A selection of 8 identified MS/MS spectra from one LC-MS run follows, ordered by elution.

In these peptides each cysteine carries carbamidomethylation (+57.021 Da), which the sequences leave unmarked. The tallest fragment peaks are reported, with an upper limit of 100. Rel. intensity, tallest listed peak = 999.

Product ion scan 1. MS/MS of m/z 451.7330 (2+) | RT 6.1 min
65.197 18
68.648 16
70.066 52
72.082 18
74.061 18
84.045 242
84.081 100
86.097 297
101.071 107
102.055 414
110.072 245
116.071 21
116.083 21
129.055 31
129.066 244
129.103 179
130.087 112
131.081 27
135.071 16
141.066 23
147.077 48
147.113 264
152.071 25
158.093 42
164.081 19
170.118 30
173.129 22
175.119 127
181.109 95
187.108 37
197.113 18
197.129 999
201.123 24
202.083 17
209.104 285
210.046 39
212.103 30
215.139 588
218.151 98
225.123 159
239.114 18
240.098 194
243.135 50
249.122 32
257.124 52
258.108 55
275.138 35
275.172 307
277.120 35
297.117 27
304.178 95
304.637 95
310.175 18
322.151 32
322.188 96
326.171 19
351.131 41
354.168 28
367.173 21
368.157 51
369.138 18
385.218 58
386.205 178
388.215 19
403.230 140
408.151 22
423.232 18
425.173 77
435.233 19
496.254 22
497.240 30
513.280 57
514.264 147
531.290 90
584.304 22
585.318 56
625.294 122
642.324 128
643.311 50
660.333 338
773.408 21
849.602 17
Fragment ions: {"84.045": "immonium E-H2O", "84.081": "immonium K-NH3", "86.097": "immonium L/I", "101.071": "immonium Q", "102.055": "a1", "129.066": "GA internal", "129.103": "y1-H2O", "130.087": "y1-NH3", "147.113": "y1", "201.123": "y2-NH3", "215.139": "a2", "218.151": "y2", "225.123": "b2-H2O", "240.098": "EQ-H2O internal", "243.135": "b2", "257.124": "QQ internal", "258.108": "EQ internal", "275.172": "y3", "354.168": "b3-H2O", "385.218": "y4-H2O", "386.205": "y4-NH3", "403.230": "y4", "514.264": "y5-NH3", "531.290": "y5", "642.324": "y6-H2O", "643.311": "y6-NH3", "660.333": "y6"}
Proposed sequence: EIEQQGAK (confidence 0.99)

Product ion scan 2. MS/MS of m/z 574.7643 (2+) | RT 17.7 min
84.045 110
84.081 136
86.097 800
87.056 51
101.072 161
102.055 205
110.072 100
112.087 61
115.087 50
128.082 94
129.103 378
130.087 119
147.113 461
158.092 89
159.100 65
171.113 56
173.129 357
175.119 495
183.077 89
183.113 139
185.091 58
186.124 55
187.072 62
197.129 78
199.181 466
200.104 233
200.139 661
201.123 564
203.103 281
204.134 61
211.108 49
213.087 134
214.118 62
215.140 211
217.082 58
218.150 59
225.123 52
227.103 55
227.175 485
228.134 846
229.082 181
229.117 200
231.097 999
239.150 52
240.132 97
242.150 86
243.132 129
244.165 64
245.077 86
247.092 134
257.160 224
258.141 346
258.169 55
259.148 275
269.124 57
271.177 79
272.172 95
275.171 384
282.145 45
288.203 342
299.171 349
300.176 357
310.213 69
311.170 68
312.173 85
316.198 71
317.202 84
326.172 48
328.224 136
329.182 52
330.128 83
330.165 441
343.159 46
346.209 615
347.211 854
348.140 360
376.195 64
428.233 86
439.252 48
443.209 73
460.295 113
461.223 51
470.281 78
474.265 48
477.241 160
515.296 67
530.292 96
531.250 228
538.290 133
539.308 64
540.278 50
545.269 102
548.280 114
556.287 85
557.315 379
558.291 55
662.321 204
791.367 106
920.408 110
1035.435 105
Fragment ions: {"84.045": "immonium E-H2O", "86.097": "immonium L/I", "87.056": "immonium N", "102.055": "immonium E", "112.087": "immonium R-NH3", "158.092": "y1-NH3", "175.119": "y1", "201.123": "a2", "211.108": "b2-H2O", "229.117": "b2", "330.165": "a3", "376.195": "y3", "477.241": "y4", "531.250": "y5-NH3", "548.280": "y5", "662.321": "y6", "791.367": "y7", "920.408": "y8", "1035.435": "y9"}
Proposed sequence: LDEENATNSR (confidence 0.99)

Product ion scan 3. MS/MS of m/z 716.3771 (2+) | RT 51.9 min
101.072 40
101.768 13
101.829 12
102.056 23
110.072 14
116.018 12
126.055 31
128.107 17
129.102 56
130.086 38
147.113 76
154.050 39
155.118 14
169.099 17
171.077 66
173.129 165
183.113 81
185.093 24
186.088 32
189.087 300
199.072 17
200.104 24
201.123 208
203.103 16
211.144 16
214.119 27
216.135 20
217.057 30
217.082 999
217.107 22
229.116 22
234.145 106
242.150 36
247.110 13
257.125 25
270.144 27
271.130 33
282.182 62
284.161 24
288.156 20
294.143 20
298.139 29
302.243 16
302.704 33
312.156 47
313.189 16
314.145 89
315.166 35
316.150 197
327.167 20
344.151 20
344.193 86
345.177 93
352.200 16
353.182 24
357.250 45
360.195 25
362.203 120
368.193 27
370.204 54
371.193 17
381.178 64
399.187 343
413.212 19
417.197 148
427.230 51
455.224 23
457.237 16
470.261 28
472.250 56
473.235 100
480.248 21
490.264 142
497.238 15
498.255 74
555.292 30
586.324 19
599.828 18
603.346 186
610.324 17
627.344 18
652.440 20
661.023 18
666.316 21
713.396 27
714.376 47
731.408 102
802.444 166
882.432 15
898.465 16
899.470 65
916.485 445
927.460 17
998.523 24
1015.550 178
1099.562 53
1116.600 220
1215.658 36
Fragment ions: {"101.072": "immonium Q", "102.056": "immonium E", "129.102": "y1-H2O", "130.086": "y1-NH3", "147.113": "y1", "173.129": "VT-CO internal", "183.113": "VT-H2O internal", "186.088": "NA internal", "189.087": "a2", "199.072": "b2-H2O", "200.104": "AQ internal", "201.123": "VT internal", "214.119": "VN internal", "216.135": "y2-H2O", "217.082": "b2", "229.116": "EV internal", "234.145": "y2", "242.150": "QL internal", "257.125": "QQ internal", "288.156": "a3", "298.139": "b3-H2O", "313.189": "AQL internal", "314.145": "NAQ internal", "315.166": "TVN internal", "316.150": "b3", "344.193": "y3-H2O", "345.177": "y3-NH3", "362.203": "y3", "399.187": "b4-H2O", "413.212": "VNAQ internal", "417.197": "b4", "427.230": "NAQL internal", "457.237": "LQQS internal", "472.250": "y4-H2O", "473.235": "y4-NH3", "490.264": "y4", "498.255": "b5-H2O", "586.324": "y5-NH3", "599.828": "y11-NH3++", "603.346": "y5", "713.396": "y6-H2O", "714.376": "y6-NH3", "731.408": "y6", "802.444": "y7", "916.485": "y8", "998.523": "y9-NH3", "1015.550": "y9", "1116.600": "y10", "1215.658": "y11"}
Proposed sequence: SEVTVNAQLQQSK (confidence 0.99)

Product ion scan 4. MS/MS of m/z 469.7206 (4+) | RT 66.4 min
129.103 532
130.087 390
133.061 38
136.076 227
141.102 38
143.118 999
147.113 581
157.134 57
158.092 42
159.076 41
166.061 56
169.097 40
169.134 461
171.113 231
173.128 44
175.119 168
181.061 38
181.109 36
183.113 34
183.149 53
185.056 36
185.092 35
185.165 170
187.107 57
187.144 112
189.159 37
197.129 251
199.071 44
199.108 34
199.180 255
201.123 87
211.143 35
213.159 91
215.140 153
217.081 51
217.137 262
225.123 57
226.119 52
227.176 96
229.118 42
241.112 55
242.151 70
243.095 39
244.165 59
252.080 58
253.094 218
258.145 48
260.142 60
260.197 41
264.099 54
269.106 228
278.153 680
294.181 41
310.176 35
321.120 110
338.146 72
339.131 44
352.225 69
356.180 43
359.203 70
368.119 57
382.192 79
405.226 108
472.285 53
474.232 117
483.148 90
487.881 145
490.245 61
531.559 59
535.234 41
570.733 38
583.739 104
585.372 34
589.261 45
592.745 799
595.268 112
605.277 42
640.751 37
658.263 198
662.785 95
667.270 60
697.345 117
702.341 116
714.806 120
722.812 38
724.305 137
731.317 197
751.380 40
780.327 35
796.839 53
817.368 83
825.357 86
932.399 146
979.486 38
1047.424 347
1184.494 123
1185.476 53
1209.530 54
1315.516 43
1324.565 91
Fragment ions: {"129.103": "y1-H2O", "130.087": "y1-NH3", "143.118": "a2", "147.113": "y1", "171.113": "b2", "260.142": "y2-H2O", "278.153": "y2", "359.203": "RTT internal", "368.119": "HDD internal", "382.192": "LMH internal", "474.232": "DRTT internal", "483.148": "HDDD internal", "487.881": "y12+++", "490.245": "y8++", "531.559": "y13+++", "595.268": "y5", "605.277": "y10++", "662.785": "y11++", "722.812": "y12-NH3++", "731.317": "y12++", "751.380": "y6", "796.839": "y13++", "979.486": "y8", "1209.530": "y10", "1324.565": "y11"}
Proposed sequence: AVLMHDDDLDRTTDMK (confidence 0.99)

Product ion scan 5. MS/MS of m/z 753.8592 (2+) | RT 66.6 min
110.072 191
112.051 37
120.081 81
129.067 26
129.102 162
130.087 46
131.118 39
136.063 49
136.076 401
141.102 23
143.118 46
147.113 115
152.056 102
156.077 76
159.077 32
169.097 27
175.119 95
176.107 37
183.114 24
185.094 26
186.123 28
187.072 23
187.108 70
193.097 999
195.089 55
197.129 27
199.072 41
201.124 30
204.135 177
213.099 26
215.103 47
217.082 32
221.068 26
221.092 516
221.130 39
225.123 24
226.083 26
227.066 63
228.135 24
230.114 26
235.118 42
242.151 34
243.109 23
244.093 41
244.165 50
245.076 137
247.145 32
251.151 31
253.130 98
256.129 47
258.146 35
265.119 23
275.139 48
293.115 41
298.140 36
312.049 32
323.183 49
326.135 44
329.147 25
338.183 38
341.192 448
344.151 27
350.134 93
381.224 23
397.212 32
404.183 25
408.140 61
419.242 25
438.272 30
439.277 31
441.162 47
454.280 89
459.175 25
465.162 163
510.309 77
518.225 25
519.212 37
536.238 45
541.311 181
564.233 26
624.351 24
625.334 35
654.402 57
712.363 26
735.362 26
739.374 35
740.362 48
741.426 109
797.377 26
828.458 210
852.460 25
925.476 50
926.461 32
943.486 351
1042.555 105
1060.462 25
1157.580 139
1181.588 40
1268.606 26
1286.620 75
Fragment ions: {"110.072": "immonium H", "129.102": "y1-H2O", "130.087": "y1-NH3", "136.076": "immonium Y", "147.113": "y1", "183.114": "SI-H2O internal", "186.123": "y2-H2O", "187.108": "y2-NH3", "193.097": "a2", "195.089": "HG internal", "201.124": "SI internal", "204.135": "y2", "215.103": "DV internal", "217.082": "ED-CO internal", "221.092": "b2", "227.066": "ED-H2O internal", "245.076": "ED internal", "251.151": "LH internal", "265.119": "YE-CO internal", "293.115": "YE internal", "323.183": "y3-H2O", "338.183": "SLH internal", "341.192": "y3", "350.134": "b3", "408.140": "YED internal", "454.280": "y4", "459.175": "EDVD internal", "465.162": "b4", "536.238": "a5", "541.311": "y5", "564.233": "b5", "741.426": "y7", "828.458": "y8", "925.476": "y9-H2O", "926.461": "y9-NH3", "943.486": "y9", "1042.555": "y10", "1157.580": "y11", "1268.606": "y12-H2O", "1286.620": "y12"}
Proposed sequence: GYEDVDSSISLHGK (confidence 0.99)

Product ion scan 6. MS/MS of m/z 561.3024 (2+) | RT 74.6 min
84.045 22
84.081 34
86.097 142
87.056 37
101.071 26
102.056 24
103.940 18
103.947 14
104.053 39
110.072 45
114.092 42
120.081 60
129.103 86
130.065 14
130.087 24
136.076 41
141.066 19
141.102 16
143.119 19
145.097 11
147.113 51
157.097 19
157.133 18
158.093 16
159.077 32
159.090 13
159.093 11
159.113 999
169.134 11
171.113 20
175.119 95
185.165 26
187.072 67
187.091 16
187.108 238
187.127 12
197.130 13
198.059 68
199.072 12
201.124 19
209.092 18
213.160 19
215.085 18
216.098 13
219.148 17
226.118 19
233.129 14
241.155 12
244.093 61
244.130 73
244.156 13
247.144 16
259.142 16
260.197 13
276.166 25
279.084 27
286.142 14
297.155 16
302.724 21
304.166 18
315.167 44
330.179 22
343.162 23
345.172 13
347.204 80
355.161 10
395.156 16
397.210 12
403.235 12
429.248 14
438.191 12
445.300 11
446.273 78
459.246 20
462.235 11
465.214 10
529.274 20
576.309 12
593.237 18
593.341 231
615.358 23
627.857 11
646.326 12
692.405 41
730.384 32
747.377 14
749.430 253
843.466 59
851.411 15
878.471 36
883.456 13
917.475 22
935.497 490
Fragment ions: {"84.045": "immonium E-H2O", "102.056": "immonium E", "120.081": "immonium F", "129.103": "VG-CO internal", "143.119": "VA-CO internal", "157.097": "VG internal", "158.093": "y1-NH3", "159.077": "GE-CO internal", "159.113": "a2", "171.113": "VA internal", "175.119": "y1", "187.072": "GE internal", "187.108": "b2", "219.148": "VF-CO internal", "226.118": "b3-H2O", "244.093": "GEG internal", "244.130": "b3", "247.144": "VF internal", "259.142": "y2-NH3", "276.166": "y2", "286.142": "VGE internal", "304.166": "GVF internal", "330.179": "y3-NH3", "343.162": "VGEG internal", "347.204": "y3", "355.161": "b4-H2O", "403.235": "GVFV internal", "429.248": "y4-NH3", "446.273": "y4", "459.246": "y9-H2O++", "576.309": "y5-NH3", "593.341": "y5", "692.405": "y6", "749.430": "y7", "878.471": "y8", "917.475": "y9-H2O", "935.497": "y9"}
Proposed sequence: SVGEGVFVATR (confidence 0.99)

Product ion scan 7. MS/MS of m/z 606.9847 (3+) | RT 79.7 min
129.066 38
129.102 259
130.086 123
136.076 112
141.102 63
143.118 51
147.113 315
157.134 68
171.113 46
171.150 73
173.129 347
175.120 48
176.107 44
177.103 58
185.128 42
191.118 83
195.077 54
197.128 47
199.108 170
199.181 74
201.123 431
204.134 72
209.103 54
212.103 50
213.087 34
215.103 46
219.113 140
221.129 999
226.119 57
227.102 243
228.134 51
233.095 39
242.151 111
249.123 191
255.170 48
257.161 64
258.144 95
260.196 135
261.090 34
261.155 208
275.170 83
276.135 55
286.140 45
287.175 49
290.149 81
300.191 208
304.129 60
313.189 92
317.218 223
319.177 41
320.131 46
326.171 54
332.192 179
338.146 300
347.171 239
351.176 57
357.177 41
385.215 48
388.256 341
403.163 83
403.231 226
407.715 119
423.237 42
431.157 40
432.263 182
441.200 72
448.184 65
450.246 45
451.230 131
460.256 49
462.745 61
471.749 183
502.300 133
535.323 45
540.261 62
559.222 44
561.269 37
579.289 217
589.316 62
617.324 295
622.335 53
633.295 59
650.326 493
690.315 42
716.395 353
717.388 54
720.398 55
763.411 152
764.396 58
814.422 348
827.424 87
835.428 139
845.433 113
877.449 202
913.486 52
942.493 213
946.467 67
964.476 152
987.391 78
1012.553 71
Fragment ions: {"129.102": "y1-H2O", "130.086": "y1-NH3", "147.113": "y1", "204.134": "y2", "226.119": "b4++", "242.151": "VAA internal", "261.155": "y3", "286.140": "DVA internal", "290.149": "b5++", "313.189": "IQA internal", "320.131": "b3-H2O", "326.171": "PEV internal", "332.192": "y4", "338.146": "b3", "357.177": "DVAA internal", "403.231": "y5", "423.237": "a4", "441.200": "PEVD internal", "450.246": "HIQA internal", "451.230": "b4", "462.745": "y10-H2O++", "471.749": "y10++", "502.300": "y6", "579.289": "b5", "617.324": "y7", "622.335": "a6", "633.295": "b6-NH3", "650.326": "b6", "716.395": "y8", "763.411": "b7", "827.424": "y9-H2O", "845.433": "y9", "877.449": "b8", "942.493": "y10"}
Proposed sequence: AEHIQAINPEVDVAAGGK (confidence 0.99)

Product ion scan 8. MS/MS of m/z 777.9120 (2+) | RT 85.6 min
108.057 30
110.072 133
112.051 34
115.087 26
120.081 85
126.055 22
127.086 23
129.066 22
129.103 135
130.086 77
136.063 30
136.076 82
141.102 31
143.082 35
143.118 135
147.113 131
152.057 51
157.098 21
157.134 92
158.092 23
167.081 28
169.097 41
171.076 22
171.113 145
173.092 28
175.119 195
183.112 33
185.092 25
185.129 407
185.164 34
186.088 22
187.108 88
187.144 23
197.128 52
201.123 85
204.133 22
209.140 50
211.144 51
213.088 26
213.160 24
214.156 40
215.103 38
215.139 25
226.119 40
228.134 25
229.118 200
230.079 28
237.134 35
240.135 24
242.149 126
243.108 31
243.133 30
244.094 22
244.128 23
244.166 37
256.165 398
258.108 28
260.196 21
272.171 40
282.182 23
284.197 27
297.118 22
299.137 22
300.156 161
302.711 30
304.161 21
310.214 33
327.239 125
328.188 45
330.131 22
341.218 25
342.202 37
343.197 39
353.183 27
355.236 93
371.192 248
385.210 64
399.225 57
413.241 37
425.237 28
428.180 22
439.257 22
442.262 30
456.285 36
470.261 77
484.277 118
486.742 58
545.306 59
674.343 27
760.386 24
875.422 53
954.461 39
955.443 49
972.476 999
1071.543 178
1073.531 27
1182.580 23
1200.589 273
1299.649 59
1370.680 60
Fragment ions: {"115.087": "AA-CO internal", "143.082": "AA internal", "143.118": "AV-CO internal", "157.098": "PS-CO internal", "157.134": "a2", "158.092": "y1-NH3", "167.081": "PS-H2O internal", "171.113": "AV internal", "175.119": "y1", "185.092": "PS internal", "185.129": "b2", "197.128": "VP internal", "201.123": "VE-CO internal", "214.156": "QL-CO internal", "215.139": "LE-CO internal", "229.118": "VE internal", "242.149": "QL internal", "243.133": "LE internal", "244.094": "NE internal", "256.165": "b3", "258.108": "EQ internal", "299.137": "PSN internal", "300.156": "AVE internal", "304.161": "y2", "327.239": "a4", "328.188": "VEV internal", "353.183": "EQL-H2O internal", "355.236": "b4", "371.192": "EQL internal", "399.225": "AVEV internal", "425.237": "VEVP internal", "428.180": "PSNE internal", "456.285": "a5", "484.277": "b5", "486.742": "y8++", "545.306": "y4", "674.343": "y5", "875.422": "y7", "954.461": "y8-H2O", "955.443": "y8-NH3", "972.476": "y8", "1071.543": "y9", "1182.580": "y10-H2O", "1200.589": "y10", "1299.649": "y11", "1370.680": "y12"}
Proposed sequence: IAAVEVPSNEQLER (confidence 0.99)

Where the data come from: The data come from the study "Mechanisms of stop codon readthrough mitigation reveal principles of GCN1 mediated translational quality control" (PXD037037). Species listed for the study: Caenorhabditis elegans and Homo sapiens. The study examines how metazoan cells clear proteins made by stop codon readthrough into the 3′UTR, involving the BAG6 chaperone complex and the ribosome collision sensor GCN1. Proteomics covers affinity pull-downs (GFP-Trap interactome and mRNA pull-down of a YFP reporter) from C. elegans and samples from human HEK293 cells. Protease used: trypsin. The mass spectrometer used was Q Exactive HF, with HCD as the fragmentation method.